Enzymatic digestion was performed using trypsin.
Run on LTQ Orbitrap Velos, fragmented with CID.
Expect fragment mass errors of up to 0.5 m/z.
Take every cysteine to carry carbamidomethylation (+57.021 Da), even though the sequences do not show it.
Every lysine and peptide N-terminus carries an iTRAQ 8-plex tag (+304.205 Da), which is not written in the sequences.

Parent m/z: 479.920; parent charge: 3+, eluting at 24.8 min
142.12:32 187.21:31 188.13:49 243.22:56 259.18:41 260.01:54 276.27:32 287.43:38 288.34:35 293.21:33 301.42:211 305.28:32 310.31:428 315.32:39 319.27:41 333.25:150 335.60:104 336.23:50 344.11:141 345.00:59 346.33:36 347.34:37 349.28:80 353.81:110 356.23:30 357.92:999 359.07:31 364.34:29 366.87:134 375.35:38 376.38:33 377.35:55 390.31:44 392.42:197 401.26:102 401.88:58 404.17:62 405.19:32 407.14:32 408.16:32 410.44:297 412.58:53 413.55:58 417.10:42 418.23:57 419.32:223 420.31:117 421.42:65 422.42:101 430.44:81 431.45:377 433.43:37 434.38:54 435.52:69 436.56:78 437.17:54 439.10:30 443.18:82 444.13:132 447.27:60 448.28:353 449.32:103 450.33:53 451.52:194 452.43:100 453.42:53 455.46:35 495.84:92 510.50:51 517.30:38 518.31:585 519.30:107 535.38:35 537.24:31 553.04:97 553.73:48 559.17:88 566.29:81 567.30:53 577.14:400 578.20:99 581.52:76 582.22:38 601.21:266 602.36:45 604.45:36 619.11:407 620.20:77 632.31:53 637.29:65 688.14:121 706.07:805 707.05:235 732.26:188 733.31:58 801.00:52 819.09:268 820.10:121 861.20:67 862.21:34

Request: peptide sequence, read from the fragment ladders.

The precursor at m/z 479.920 with charge 3+ has a neutral mass of 1436.738 Da.

y ions: C-terminus first, starting mass water plus a proton (19.018):
y 333.25: +314.23 = a gap that could be Q + W
y 448.28: +115.03 = D
y 577.14: +128.86 = E
y 706.07: +128.93 = E
y 819.09: +113.02 = L/I
Subtracting the last y ion from MH+: 618.66 = a gap that could be Q + W, after taking off the terminal +304.21

b ladder (N-terminus first), start = proton (1.007):
b1 419.32: +418.31 = N with the terminal +304.21
b2 518.31: +98.99 = V
b3 619.11: +100.80 = T
b4 732.26: +113.15 = L/I

So far the sequence reads NVTLEED[gap 314.23], with masses in place of the unread parts. Read L as L or I.

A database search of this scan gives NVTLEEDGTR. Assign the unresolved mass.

GTR weighs 314.170, for the gap of 314.23.
Calculated mass 1436.741 Da; observed 1436.738 Da.

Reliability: 99%
Fragment matches:
310.31,b3^2+
333.25,y3
353.81,y6^2+
401.26,y7-H2O^2+
410.44,y7^2+
419.32,b1
422.42,b5-H2O^2+
431.45,b5^2+
448.28,y4
449.32,y4 M+1
495.84,b6^2+
518.31,b2
519.30,b2 M+1
553.04,b7^2+
577.14,y5
578.20,y5 M+1
601.21,b3-H2O
602.36,b3-H2O M+1
619.11,b3
620.20,b3 M+1
706.07,y6
707.05,y6 M+1
732.26,b4
733.31,b4 M+1
819.09,y7
820.10,y7 M+1